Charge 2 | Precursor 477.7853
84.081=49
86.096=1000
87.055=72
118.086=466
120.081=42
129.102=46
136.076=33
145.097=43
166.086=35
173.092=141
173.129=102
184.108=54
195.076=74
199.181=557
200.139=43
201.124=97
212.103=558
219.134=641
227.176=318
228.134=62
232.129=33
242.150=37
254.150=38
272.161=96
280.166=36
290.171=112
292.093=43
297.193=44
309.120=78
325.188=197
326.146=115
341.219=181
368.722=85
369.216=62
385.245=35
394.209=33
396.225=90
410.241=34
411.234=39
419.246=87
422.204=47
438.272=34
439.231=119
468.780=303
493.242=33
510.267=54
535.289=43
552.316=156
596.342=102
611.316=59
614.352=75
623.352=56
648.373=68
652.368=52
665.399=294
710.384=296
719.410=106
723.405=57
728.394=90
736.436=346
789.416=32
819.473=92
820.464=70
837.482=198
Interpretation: LINPNIATV
Confidence in the match: 0.99
PTMs: none
Chemical formula: C43H75N11O13
Precursor error: +1.5 ppm
Explained intensity: 84%
Cleavages seen: 7 of 8
From protein: Multifunctional protein CAD (CAD, P27708)
Residues: 432-440
Observed mass: 953.556 Da
Order taken from the database: none
Annotated peaks:
86.096: imm(L/I)
219.134: y2
212.103: int NP
199.181: a2
118.086: y1
736.436: b7
227.176: b2
468.780: precursor-H2O++
710.384: y7-H2O
665.399: b6
837.482: b8
325.188: int INP
341.219: b3
552.316: b5
173.092: int AT
439.231: int INPN
326.146: int NPN
290.171: y3
719.410: b7-NH3
596.342: y6-H2O
201.124: y2-H2O
272.161: y3-H2O
819.473: b8-H2O
728.394: y7
396.225: int PNIA
614.352: y6
87.055: imm(N)
820.464: b8-NH3
648.373: b6-NH3
228.134: int IN
184.108: int NP-CO
145.097: int AT-CO
200.139: int IN-CO
535.289: b5-NH3
385.245: y4-H2O
438.272: b4

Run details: Material from Homo sapiens was analysed. Recorded for this sample: run type: fraction series; strain: SK-N-MC expressing HLA-A*02:01; material: cells; health: Ewing sarcoma; treatment: interferon gamma; dose: 100 IU/mL; time: 24 h; extract: HLA class I peptides (bb7.2 immunoprecipitation); fraction: 8. The peptides went into the measurement without being digested by a protease. For these measurements the instrument was Orbitrap Fusion and fragmentation was done by HCD.